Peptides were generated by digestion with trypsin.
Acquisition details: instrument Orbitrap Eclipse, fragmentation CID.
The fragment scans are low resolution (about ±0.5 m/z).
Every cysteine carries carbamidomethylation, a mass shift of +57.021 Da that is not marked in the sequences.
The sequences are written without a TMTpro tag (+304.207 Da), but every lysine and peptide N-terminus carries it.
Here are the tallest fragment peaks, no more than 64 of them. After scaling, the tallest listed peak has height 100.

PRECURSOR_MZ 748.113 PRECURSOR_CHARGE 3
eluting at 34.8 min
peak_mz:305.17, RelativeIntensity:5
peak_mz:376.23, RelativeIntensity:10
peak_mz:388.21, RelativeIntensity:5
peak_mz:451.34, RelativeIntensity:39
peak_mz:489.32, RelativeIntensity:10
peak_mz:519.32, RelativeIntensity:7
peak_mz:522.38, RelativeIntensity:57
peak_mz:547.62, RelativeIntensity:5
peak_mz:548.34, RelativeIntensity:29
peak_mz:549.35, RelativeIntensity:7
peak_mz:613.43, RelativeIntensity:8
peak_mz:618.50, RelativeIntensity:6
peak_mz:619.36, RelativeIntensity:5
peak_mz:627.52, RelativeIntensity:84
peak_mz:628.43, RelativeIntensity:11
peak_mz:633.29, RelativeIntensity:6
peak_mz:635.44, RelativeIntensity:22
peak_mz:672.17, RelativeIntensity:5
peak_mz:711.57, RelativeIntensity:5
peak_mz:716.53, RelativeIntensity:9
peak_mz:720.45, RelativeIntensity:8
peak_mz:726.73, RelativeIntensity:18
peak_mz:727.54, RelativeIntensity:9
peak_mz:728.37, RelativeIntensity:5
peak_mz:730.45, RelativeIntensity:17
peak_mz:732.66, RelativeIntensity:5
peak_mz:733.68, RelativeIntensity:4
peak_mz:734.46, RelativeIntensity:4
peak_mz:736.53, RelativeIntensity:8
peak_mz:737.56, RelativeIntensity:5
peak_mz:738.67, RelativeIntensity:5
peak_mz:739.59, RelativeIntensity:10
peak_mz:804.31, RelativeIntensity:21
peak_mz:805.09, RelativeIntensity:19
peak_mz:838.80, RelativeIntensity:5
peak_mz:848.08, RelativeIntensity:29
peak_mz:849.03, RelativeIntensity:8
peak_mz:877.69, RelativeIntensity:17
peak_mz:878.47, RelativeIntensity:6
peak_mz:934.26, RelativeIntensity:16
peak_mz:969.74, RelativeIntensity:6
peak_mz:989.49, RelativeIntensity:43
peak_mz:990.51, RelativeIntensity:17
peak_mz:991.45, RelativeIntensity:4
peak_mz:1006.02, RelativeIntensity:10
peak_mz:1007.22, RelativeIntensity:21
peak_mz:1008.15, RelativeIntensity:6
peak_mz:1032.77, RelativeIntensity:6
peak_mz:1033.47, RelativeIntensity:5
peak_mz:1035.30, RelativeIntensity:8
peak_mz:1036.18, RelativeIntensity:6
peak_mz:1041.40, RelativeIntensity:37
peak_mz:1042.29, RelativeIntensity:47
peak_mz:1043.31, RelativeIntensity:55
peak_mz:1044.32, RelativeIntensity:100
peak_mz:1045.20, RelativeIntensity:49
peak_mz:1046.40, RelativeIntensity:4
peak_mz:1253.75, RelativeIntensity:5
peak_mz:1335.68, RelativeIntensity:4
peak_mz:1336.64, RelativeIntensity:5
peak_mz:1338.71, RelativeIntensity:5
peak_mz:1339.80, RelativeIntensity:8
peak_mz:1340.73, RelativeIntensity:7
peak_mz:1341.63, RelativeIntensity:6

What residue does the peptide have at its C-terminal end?
Residue: lysine (K).

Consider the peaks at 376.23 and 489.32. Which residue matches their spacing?
The difference is 113.09, which corresponds to leucine or isoleucine (L/I), residue mass 113.08.

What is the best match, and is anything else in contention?
AIGSTSKPQESPK
Confidence: 99%

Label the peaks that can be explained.
* 627.52 = b7++
* 989.49 = y6
* 451.34 = y1
* 848.08 = b11++
* 548.34 = y2
* 635.44 = y3
* 804.31 = b10++
* 877.69 = y11++
* 990.51 = y6 isotope
* 934.26 = y12++
* 489.32 = b2
* 376.23 = b1
* 549.35 = y2 isotope
* 633.29 = b4
* 1253.75 = b7
* 711.57 = y7++
* 734.46 = b5

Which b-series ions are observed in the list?
b1, b2, b4, b5, b7, b10 and b11.